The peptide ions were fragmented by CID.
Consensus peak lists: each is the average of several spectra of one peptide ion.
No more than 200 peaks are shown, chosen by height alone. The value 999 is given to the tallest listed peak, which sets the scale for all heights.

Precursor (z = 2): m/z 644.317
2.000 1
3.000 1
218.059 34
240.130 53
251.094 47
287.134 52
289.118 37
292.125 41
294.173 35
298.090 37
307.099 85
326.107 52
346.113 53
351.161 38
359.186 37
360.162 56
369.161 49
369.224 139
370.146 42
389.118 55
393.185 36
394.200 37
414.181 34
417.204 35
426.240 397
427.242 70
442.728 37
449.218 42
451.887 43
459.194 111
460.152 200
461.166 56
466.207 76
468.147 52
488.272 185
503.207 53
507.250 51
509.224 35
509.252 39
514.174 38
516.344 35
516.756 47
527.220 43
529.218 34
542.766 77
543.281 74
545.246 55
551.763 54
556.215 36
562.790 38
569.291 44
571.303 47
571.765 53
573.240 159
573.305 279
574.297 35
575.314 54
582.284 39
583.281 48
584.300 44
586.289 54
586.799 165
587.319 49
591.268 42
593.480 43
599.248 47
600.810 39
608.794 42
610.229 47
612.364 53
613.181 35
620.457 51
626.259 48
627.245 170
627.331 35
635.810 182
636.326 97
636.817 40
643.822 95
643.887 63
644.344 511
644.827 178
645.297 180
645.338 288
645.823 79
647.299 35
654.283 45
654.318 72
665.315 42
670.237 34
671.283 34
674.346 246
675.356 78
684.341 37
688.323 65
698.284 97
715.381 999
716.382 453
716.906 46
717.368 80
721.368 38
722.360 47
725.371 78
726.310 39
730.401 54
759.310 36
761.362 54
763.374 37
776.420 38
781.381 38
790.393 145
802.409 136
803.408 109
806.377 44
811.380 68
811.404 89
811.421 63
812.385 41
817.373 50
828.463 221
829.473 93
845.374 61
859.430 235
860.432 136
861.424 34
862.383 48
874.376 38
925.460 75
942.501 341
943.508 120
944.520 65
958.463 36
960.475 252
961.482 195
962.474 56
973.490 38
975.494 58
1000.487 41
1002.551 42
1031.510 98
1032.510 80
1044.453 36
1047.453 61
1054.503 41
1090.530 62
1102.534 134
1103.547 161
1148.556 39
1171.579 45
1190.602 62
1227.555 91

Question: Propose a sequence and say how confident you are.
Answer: ANC(+57.02)NIAAFGPPR
Probability: 99%
Competing matches: -

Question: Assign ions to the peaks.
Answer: 369.224 is y3 | 426.240 is y4 | 573.305 is y5 | 715.381 is y7 | 828.463 is y8 | 942.501 is y9 | 1102.534 is y10 | 551.763 is y10²⁺ | 608.794 is y11²⁺ | 346.113 is b3 | 460.152 is b4 | 573.240 is b5 | 862.383 is b8 | 627.331 is y6-NH3 | 811.421 is y8-NH3 | 925.460 is y9-NH3 | 556.215 is b5-NH3 | 626.259 is b6-H2O | 627.245 is b6-NH3 | 698.284 is b7-NH3 | 545.246 is a5 | 635.810 is parent-NH3²⁺ | 389.118 is internal NC(+57.02)N | 459.194 is internal C(+57.02)NIA | 427.242 is y4 M+1 | 716.382 is y7 M+1 | 829.473 is y8 M+1 | 943.508 is y9 M+1 | 944.520 is y9 M+2 | 1103.547 is y10 M+1